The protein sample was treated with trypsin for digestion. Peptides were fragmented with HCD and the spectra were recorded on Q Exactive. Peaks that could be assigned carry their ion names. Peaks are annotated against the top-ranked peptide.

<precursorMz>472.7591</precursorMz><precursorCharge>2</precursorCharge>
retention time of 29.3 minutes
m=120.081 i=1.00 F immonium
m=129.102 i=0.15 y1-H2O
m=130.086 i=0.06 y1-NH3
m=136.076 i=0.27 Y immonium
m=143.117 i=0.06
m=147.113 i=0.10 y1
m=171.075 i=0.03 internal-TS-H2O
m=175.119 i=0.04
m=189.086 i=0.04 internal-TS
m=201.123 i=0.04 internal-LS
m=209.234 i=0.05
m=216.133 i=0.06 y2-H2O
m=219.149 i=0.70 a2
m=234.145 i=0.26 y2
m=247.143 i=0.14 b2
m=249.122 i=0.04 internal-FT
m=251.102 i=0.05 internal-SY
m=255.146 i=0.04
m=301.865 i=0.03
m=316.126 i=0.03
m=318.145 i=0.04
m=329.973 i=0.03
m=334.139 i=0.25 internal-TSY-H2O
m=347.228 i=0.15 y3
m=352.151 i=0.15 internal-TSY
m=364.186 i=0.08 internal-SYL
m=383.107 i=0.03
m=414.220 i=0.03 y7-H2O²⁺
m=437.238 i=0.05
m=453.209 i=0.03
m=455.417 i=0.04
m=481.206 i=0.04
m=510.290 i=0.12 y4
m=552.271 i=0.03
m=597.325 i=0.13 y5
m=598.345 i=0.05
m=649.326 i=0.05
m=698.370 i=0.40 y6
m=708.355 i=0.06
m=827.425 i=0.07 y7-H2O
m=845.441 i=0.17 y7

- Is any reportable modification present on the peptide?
  No reportable modification.

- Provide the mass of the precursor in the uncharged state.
  943.504 Da, i.e. (m/z − 1.00728) × 2.

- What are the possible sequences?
    VFTSYLSK 99%